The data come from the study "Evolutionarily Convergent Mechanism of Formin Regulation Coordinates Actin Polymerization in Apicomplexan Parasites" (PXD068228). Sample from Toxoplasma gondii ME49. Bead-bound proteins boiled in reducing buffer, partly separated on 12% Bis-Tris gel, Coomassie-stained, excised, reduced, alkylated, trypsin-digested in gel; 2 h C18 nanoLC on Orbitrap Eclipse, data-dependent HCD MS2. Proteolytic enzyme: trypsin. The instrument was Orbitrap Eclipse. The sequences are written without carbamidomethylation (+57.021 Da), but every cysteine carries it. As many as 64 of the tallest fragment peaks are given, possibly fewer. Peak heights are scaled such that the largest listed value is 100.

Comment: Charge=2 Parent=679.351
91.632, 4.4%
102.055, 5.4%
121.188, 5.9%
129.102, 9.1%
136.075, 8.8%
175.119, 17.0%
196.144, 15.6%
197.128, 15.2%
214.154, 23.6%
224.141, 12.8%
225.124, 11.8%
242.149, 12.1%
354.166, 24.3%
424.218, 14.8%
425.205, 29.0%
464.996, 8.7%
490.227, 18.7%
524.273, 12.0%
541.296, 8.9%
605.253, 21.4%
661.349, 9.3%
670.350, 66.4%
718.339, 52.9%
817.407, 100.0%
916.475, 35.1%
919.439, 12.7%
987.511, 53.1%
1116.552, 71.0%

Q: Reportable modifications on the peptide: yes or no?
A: The answer is no.

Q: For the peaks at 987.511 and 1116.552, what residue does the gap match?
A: Taking the difference yields 129.041, in agreement with glutamate (E), residue mass 129.043.

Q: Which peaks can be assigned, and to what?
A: y1 at 175.119 | y4 at 490.227 | y5 at 605.253 | y6 at 718.339 | y7 at 817.407 | y8 at 916.475 | y9 at 987.511 | y10 at 1116.552 | b2 at 242.149 | b5 at 541.296 | b2-H2O at 224.141 | b2-NH3 at 225.124 | b3-NH3 at 354.166 | b4-H2O at 424.218 | b4-NH3 at 425.205 | b5-NH3 at 524.273 | a2 at 214.154 | parent-H2O^2+ at 670.350 | immonium E at 102.055

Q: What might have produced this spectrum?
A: QLEAVVLDEADR
Chance of being right: 99%

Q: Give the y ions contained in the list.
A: y1, y4, y5, y6, y7, y8, y9 and y10.

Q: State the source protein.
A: DEAD/DEAH box helicase domain-containing protein (TGME49_309570, A0A125YHN4), residues 263 to 274.

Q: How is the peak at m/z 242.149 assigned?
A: The signal at m/z 242.149 is annotated b2: the first 2 residues (QL), charge 1+.